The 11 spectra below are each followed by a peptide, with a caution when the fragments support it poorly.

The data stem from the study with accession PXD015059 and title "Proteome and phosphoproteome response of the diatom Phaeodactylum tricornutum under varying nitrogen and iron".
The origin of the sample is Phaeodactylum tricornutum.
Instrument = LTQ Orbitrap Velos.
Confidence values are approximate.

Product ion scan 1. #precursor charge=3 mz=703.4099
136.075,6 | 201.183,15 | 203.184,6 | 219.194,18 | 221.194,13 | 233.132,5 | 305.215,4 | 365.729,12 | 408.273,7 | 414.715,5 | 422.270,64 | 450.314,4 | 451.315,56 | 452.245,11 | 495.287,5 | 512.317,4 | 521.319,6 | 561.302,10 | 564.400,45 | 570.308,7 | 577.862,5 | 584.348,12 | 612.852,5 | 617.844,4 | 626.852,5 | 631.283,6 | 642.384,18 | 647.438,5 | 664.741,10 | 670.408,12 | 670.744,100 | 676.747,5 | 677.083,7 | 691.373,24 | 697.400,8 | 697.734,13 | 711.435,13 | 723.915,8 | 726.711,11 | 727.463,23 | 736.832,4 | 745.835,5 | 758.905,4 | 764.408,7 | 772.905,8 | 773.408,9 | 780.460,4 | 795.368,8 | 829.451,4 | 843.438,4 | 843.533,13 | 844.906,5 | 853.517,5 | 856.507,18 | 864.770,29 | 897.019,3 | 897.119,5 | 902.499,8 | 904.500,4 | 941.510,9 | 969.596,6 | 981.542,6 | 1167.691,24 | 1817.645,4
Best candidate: [+304.2054]-IRSS[+79.9663]IPTIEYLK[+304.2054] [uncertain, 55%]; else [+304.2054]-IRS[+79.9663]SIPTIEYLK[+304.2054] [uncertain, 40%]
Matched peaks (first sequence): {"y1": 451.32, "y2": 564.40, "y3": 727.46, "y4": 856.51, "y5": 969.60, "y7": 1167.69, "y7²⁺": 584.35, "b4²⁺": 414.72, "b5": 941.51, "b7²⁺": 570.31, "b8²⁺": 626.85, "b9²⁺": 691.37, "b10²⁺": 772.91, "b11²⁺": 829.45, "y10-H2O²⁺": 758.91, "b4-H3PO4²⁺": 365.73, "b5-H3PO4": 843.53, "b5-H3PO4²⁺": 422.27, "b7-H3PO4²⁺": 521.32, "b7-H2O²⁺": 561.30, "b8-H3PO4²⁺": 577.86, "b8-H2O²⁺": 617.84, "b9-H3PO4²⁺": 642.38, "b10-H3PO4²⁺": 723.92, "b11-H3PO4²⁺": 780.46, "precursor-H3PO4³⁺": 670.74, "precursor-H2O³⁺": 697.40, "precursor-NH3³⁺": 697.73, "immonium Y": 136.08, "tag ion": 305.22, "b10²⁺ iso1": 773.41}

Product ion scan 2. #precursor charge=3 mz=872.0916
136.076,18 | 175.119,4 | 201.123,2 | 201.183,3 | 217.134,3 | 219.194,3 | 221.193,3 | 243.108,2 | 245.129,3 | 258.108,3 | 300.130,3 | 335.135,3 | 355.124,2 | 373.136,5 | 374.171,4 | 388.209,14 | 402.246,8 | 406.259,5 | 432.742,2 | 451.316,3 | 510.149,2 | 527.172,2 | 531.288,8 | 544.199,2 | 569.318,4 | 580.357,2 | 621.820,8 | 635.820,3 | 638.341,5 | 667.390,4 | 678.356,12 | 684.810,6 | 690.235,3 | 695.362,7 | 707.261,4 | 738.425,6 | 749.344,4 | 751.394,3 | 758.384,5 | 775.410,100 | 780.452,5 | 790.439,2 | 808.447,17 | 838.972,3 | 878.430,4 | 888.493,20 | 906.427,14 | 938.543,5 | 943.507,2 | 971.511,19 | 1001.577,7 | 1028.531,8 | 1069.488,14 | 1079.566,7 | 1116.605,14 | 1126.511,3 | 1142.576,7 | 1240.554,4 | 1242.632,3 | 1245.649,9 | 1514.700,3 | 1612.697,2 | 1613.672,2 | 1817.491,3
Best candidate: [+304.2054]-TYS[+79.9663]GLYGNQEDLLPFELNR at M+1 [secure, 99%]
Order taken from the database: S3-L5, L17-N18
Matched peaks: {"y1": 175.12, "y3": 402.25, "y4": 531.29, "y5": 678.36, "y6": 775.41, "y6²⁺": 388.21, "y7": 888.49, "y8": 1001.58, "y9": 1116.61, "y10": 1245.65, "b1": 406.26, "b2": 569.32, "b5": 906.43, "b6": 1069.49, "b7": 1126.51, "b8": 1240.55, "y6-NH3": 758.38, "b3-H3PO4": 638.34, "b4-H3PO4": 695.36, "b5-H3PO4": 808.45, "b6-H3PO4": 971.51, "b7-H3PO4": 1028.53, "b8-H3PO4": 1142.58, "b11-H3PO4": 1514.70, "a5": 878.43, "internal PF-CO": 217.13, "internal NQ": 243.11, "internal PF": 245.13, "internal QE": 258.11, "internal GNQ": 300.13, "internal YGN": 335.14, "internal QED-H2O": 355.12, "internal QED": 373.14, "internal PFE": 374.17, "immonium Y": 136.08}

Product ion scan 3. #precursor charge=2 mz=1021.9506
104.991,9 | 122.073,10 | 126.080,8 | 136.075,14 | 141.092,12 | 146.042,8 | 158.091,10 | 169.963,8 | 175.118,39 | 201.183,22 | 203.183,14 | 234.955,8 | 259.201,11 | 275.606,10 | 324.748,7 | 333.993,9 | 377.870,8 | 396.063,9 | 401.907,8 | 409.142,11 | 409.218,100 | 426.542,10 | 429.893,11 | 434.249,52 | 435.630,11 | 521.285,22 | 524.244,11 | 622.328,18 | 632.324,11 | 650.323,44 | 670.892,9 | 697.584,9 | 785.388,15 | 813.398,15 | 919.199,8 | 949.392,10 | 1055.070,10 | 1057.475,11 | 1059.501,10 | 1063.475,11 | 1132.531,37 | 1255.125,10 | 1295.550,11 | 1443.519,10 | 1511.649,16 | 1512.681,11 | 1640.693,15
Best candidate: [+304.2054]-ESEYPSQS[+79.9663]NIDFSR [uncertain, 50%]; else [+304.2054]-ESEYPS[+79.9663]QSNIDFSR [uncertain, 50%]
Matched peaks (first sequence): {"y1": 175.12, "y3": 409.22, "y4": 524.24, "b1": 434.25, "b2": 521.29, "b3": 650.32, "b4": 813.40, "y1-NH3": 158.09, "y10-H3PO4": 1132.53, "b3-H2O": 632.32, "a3": 622.33, "a4": 785.39, "immonium Y": 136.08}

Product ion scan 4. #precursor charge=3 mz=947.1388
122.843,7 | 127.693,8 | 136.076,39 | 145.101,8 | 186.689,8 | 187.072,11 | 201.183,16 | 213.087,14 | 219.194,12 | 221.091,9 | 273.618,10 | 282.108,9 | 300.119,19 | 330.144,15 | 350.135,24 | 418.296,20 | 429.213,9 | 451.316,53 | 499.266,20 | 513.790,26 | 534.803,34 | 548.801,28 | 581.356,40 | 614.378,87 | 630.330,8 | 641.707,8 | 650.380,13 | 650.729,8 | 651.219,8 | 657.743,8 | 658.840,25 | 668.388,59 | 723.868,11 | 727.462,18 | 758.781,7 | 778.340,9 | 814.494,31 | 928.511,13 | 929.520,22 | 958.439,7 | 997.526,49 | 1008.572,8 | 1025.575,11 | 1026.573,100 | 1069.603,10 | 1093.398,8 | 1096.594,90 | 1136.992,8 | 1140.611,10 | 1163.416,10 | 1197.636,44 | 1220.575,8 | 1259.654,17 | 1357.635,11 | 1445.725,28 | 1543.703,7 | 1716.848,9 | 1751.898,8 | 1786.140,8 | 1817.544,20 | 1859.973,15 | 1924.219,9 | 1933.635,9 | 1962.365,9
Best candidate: [+304.2054]-LYSPYS[+79.9663]VYGEVGNPDSLYK[+304.2054] [secure, 99%]
Order taken from the database: P4-Y5, S6-Y8, G9-E10
Matched peaks: {"y1": 451.32, "y2": 614.38, "y3": 727.46, "y4": 814.49, "y5": 929.52, "y6": 1026.57, "y6²⁺": 513.79, "y7": 1140.61, "y8": 1197.64, "b1": 418.30, "b2": 581.36, "b3": 668.39, "b5": 928.51, "b8": 1357.64, "b10": 1543.70, "y6-H2O": 1008.57, "b3-H2O": 650.38, "b6-H3PO4": 997.53, "b7-H3PO4": 1096.59, "b8-H3PO4": 1259.65, "b10-H3PO4": 1445.73, "internal GE": 187.07, "internal PD": 213.09, "internal YG": 221.09, "internal PDS-H2O": 282.11, "internal PDS": 300.12, "internal YGE": 350.14, "immonium Y": 136.08}

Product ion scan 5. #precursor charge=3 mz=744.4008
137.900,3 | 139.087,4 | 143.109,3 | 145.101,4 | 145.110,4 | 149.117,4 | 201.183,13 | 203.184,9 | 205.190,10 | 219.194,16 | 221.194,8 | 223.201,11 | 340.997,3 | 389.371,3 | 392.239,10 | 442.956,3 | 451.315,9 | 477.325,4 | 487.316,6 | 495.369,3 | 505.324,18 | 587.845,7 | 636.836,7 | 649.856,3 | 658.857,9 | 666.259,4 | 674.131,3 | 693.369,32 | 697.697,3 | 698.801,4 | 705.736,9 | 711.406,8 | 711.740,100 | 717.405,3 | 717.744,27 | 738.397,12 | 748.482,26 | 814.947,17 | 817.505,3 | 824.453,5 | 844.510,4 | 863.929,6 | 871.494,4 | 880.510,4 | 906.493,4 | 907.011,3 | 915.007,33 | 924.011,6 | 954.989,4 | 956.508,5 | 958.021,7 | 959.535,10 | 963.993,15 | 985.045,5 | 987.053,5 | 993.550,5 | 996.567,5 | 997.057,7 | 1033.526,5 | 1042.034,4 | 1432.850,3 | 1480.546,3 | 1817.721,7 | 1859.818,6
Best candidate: [+304.2054]-SLPLEDSNRS[+79.9663]PSLK[+304.2054] [favoured, 70%]; else [+304.2054]-SLPLEDS[+79.9663]NRSPSLK[+304.2054] [outside chance, 30%]
Matched peaks (first sequence): {"y1": 451.32, "y4": 748.48, "y8²⁺": 636.84, "y12²⁺": 863.93, "b1": 392.24, "b2": 505.32, "b5": 844.51, "b6": 959.54, "b9²⁺": 658.86, "y5-H3PO4": 817.51, "y8-H3PO4²⁺": 587.85, "y12-H3PO4²⁺": 814.95, "y13-H3PO4²⁺": 871.49, "b2-H2O": 487.32, "b9-H2O²⁺": 649.86, "b10-H3PO4²⁺": 693.37, "a2": 477.33, "precursor-H3PO4³⁺": 711.74, "precursor-H2O³⁺": 738.40}

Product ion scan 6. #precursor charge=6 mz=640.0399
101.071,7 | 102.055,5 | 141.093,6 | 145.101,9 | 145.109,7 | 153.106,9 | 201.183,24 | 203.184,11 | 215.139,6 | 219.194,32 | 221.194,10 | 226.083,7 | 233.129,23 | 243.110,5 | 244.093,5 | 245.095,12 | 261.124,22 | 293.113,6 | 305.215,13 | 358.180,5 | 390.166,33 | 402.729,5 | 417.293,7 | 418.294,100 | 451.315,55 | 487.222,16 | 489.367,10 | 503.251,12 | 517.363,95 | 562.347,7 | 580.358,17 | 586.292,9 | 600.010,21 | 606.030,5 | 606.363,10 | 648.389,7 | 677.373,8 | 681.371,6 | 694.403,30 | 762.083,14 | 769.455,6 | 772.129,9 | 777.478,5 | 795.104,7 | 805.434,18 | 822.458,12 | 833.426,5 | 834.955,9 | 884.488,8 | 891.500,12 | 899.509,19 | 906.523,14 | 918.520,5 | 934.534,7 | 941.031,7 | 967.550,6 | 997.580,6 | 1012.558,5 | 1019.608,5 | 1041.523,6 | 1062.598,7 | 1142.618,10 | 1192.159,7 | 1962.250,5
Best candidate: no reliable match

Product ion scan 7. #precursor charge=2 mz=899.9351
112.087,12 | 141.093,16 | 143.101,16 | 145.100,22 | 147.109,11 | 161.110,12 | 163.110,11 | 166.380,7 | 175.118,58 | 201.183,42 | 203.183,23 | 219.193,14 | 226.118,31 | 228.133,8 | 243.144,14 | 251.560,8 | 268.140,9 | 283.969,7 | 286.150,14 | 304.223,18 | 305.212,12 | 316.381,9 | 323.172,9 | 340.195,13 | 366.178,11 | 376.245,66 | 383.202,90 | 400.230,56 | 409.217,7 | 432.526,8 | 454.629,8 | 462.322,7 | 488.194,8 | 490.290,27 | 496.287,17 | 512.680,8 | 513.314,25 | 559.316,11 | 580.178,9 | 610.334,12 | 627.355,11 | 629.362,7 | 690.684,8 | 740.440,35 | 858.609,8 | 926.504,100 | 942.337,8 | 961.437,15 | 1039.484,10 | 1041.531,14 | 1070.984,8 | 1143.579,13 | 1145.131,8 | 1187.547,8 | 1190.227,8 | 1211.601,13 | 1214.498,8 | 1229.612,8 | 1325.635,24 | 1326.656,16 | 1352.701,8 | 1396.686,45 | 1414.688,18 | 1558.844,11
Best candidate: [+304.2054]-ANS[+79.9663]TDGELNLPQR [favoured, 65%]; else [+304.2054]-ANST[+79.9663]DGELNLPQR [outside chance, 35%]
Matched peaks (first sequence): {"y1": 175.12, "y3": 400.23, "y4": 513.31, "y5": 627.36, "y6": 740.44, "y8": 926.50, "y9": 1041.53, "b1": 376.25, "b2": 490.29, "y2-NH3": 286.15, "y3-NH3": 383.20, "y4-NH3": 496.29, "y5-NH3": 610.33, "y11-H3PO4": 1211.60, "y12-H3PO4": 1325.64, "b3-H3PO4": 559.32, "internal PQ": 226.12, "internal LN": 228.13, "immonium R-NH3": 112.09, "tag ion": 305.21, "y12-H3PO4 iso1": 1326.66}

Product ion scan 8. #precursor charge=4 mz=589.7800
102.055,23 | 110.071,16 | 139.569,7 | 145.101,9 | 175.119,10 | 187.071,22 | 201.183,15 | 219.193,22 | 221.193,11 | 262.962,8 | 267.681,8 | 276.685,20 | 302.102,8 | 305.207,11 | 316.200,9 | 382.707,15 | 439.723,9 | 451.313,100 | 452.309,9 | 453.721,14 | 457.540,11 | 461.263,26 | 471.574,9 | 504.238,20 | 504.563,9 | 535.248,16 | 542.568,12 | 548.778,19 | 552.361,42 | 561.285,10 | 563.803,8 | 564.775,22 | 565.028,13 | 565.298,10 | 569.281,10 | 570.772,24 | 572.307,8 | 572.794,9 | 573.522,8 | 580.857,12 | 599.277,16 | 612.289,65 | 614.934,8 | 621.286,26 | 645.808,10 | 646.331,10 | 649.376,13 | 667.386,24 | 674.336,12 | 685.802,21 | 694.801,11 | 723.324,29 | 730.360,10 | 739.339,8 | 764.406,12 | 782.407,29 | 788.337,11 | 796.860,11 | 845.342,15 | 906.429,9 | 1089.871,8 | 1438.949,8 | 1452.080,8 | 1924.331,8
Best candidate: [+304.2054]-SS[+79.9663]PIHYATM[+15.9949]GEDDTK[+304.2054] [favoured, 80%]; else [+304.2054]-S[+79.9663]SPIHYATM[+15.9949]GEDDTK[+304.2054] [outside chance, 20%]
Matched peaks (first sequence): {"y1": 451.31, "y2": 552.36, "y2²⁺": 276.69, "y3": 667.39, "y4": 782.41, "b5": 906.43, "b5²⁺": 453.72, "b6²⁺": 535.25, "b7²⁺": 570.77, "b8²⁺": 621.29, "b9²⁺": 694.80, "b10²⁺": 723.32, "b12²⁺": 845.34, "y2-H2O²⁺": 267.68, "y3-H2O": 649.38, "y4-H2O": 764.41, "y4-H2O²⁺": 382.71, "b2-H3PO4": 461.26, "b8-H3PO4²⁺": 572.31, "b8-H2O²⁺": 612.29, "b9-H3PO4²⁺": 645.81, "b9-H2O²⁺": 685.80, "b10-H3PO4²⁺": 674.34, "precursor-H3PO4⁴⁺": 565.30, "internal GE": 187.07, "immonium E": 102.06, "immonium H": 110.07, "tag ion": 305.21, "y1 iso1": 452.31}

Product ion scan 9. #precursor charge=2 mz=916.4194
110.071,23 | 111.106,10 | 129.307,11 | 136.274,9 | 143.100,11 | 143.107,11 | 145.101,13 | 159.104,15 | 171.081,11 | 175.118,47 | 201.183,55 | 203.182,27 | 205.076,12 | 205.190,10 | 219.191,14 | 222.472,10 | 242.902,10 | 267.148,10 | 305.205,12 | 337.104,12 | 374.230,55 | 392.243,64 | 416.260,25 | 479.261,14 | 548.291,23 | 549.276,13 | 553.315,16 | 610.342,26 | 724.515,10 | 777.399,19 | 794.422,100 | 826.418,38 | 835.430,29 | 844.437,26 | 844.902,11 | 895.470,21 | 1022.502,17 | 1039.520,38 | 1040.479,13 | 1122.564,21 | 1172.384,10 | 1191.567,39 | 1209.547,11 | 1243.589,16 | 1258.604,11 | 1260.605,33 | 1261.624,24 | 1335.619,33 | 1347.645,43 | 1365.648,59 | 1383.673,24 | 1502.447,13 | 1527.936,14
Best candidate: [+304.2054]-SSS[+79.9663]M[+15.9949]GSTPSGHGIAR [favoured, 80%]; else [+304.2054]-SS[+79.9663]SM[+15.9949]GSTPSGHGIAR [outside chance, 10%]
Matched peaks (first sequence): {"y1": 175.12, "y4": 416.26, "y5": 553.32, "y6": 610.34, "y8": 794.42, "y9": 895.47, "y11": 1039.52, "b1": 392.24, "y8-NH3": 777.40, "y11-NH3": 1022.50, "y12-CH4SO": 1122.56, "b3-H3PO4": 548.29, "internal PSGHGI": 549.28, "immonium H": 110.07}

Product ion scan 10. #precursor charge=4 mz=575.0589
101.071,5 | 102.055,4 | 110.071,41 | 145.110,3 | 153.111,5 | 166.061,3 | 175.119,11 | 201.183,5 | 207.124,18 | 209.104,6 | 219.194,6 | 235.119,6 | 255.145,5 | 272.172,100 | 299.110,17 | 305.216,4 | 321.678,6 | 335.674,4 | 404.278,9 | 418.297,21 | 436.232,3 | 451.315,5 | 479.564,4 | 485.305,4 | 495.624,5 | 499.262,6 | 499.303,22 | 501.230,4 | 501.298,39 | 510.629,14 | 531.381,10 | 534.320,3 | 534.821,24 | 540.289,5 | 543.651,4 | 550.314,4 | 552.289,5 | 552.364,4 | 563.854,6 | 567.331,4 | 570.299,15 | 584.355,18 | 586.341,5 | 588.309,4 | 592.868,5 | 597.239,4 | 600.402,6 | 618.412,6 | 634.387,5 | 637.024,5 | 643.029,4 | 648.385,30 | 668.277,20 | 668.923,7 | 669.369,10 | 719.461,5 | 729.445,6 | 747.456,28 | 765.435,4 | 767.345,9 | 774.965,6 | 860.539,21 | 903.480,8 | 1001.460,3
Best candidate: no peptide assigned

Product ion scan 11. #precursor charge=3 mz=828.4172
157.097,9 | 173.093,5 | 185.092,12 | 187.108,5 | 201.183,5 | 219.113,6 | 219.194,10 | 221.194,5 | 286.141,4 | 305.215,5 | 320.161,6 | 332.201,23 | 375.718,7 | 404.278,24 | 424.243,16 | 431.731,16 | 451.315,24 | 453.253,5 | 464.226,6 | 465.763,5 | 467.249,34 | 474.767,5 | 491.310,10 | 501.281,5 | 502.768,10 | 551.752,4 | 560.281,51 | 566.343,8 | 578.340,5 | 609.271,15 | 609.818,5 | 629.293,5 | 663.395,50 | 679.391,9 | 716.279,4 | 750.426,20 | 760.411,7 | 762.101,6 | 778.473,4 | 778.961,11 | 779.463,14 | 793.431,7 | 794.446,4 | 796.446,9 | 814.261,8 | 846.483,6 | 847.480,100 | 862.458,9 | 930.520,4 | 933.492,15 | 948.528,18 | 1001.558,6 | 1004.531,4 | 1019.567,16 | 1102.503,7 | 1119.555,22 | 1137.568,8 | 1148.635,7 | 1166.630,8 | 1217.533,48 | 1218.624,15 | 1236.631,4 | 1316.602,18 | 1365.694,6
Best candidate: [+304.2054]-VSSTNS[+79.9663]AADVFATPSPDK[+304.2054] at M+1 [secure, 99%]
Order taken from the database: S6-A8
Matched peaks: {"y1": 451.32, "y2": 566.34, "y3": 663.40, "y3²⁺": 332.20, "y4": 750.43, "y4²⁺": 375.72, "y5": 847.48, "y5²⁺": 424.24, "y6": 948.53, "y6²⁺": 474.77, "y7": 1019.57, "y8": 1166.63, "b1": 404.28, "b2": 491.31, "b3": 578.34, "b4": 679.39, "b5": 793.43, "b8": 1102.50, "b9": 1217.53, "b10": 1316.60, "y6-H2O": 930.52, "y6-H2O²⁺": 465.76, "y7-H2O": 1001.56, "y7-H2O²⁺": 501.28, "b6-H3PO4": 862.46, "b7-H3PO4": 933.49, "b8-H3PO4": 1004.53, "b9-H3PO4": 1119.56, "b10-H3PO4": 1218.62, "b11-H3PO4": 1365.69, "internal PS-CO": 157.10, "internal AT": 173.09, "internal PS": 185.09, "internal FA": 219.11, "internal ADV": 286.14, "internal FAT": 320.16, "tag ion": 305.22, "b5 iso1": 794.45}